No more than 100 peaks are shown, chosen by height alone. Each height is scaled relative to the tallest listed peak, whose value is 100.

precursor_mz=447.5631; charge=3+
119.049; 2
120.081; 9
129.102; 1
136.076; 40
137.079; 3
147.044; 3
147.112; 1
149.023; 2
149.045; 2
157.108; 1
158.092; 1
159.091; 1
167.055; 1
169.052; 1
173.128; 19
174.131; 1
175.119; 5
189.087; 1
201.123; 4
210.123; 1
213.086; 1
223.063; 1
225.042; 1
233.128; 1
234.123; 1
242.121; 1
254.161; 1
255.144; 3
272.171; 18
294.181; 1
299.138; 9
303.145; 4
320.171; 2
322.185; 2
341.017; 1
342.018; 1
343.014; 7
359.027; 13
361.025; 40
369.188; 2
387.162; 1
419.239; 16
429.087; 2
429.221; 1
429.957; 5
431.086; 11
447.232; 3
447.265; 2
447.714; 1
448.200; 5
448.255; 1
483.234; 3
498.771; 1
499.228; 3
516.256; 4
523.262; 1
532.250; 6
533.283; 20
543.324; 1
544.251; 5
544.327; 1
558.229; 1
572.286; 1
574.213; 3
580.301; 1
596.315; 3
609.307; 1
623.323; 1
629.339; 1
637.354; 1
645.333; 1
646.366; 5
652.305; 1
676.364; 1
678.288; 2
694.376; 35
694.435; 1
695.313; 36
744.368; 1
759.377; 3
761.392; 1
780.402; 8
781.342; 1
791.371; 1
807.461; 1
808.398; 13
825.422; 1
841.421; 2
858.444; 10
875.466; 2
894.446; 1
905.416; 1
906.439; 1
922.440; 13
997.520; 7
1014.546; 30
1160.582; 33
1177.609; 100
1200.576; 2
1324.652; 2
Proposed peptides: {"YYRPDLNFPR": 0.99}
Mods: none
Elemental formula: C63H89N17O16
Theoretical neutral mass: 1339.6673 Da
Mass error: +0.1 ppm
Intensity explained: 66%
Backbone bonds with an ion: 9 of 9
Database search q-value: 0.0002
Source protein: Ubiquitin-associated and SH3 domain-containing protein A (Ubash3a, Q3V3E1)
Precursor neutral mass: 1339.667 Da
What each peak is: 175.119: y1, 272.171: y2, 419.239: y3, 210.123: y3++, 533.283: y4, 646.366: y5, 761.392: y6, 858.444: y7, 1014.546: y8, 1177.609: y9, 483.234: b3, 242.121: b3++, 695.313: b5, 808.398: b6, 922.440: b7, 157.108: y1-H2O, 158.092: y1-NH3, 254.161: y2-H2O, 255.144: y2-NH3, 516.256: y4-NH3, 629.339: y5-NH3, 744.368: y6-NH3, 841.421: y7-NH3, 997.520: y8-NH3, 498.771: y8-H2O++, 1160.582: y9-NH3, 580.301: y9-H2O++, 678.288: b5-NH3, 791.371: b6-NH3, 905.416: b7-NH3, 299.138: a2, 780.402: a6, 894.446: a7, 213.086: internal PD, 320.171: internal YR, 369.188: internal RPD, 532.250: internal YRPD, 120.081: imm F, 136.076: imm Y, 137.079: imm Y 13C

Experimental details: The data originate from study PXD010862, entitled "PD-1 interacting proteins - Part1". The sample under study is from Mus musculus. For digestion, trypsin was used. Measurements were performed with Orbitrap Fusion Lumos as the instrument. These are deconvoluted peaks, so an ion of higher charge, the precursor included, can appear at its 1+ m/z.